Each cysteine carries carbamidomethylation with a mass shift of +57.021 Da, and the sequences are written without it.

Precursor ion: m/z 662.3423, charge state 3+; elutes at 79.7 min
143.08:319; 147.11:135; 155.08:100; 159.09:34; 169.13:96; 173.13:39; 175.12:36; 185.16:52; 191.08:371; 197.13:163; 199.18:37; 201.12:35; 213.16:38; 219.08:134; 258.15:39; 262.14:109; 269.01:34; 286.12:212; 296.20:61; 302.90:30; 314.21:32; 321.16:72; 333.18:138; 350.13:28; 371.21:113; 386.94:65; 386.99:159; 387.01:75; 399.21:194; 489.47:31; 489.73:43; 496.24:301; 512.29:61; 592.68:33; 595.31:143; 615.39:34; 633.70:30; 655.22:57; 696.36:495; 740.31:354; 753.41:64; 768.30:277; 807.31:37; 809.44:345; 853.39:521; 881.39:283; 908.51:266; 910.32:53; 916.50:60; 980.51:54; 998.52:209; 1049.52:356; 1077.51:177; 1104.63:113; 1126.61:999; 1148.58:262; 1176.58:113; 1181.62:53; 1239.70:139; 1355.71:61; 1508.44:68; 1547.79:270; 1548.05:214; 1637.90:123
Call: SMEPGMIIPVVITVYADK + a sodium ion in place of a proton (+21.982 Da) (site open) (confidence 90%)
From protein: Large ribosomal subunit protein uL11 (rplK, A0A0B7GUF1)
Fragment matches:
| m/z | ion |
|---|---|
| 147.11 | y1 |
| 262.14 | y2 |
| 333.18 | y3 |
| 496.24 | y4 |
| 595.31 | y5 |
| 696.36 | y6 |
| 809.44 | y7 |
| 908.51 | y8 |
| 1104.63 | y10 |
| 219.08 | b2 |
| 655.22 | b6 |
| 768.30 | b7 |
| 881.39 | b8 |
| 1077.51 | b10 |
| 1176.58 | b11 |
| 191.08 | a2 |
| 740.31 | a7 |
| 853.39 | a8 |
| 1049.52 | a10 |
| 1148.58 | a11 |
| 286.12 | internal PGM |
| 296.20 | internal PVV |
| 314.21 | internal VIT |
| 350.13 | internal YAD |
| 399.21 | internal PGMI |
| 512.29 | internal PGMII |

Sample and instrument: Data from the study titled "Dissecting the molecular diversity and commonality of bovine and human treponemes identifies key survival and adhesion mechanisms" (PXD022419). The sample: organism: Treponema phagedenis; material: cell pellet. The proteins underwent trypsin digestion. MS instrument: Q Exactive.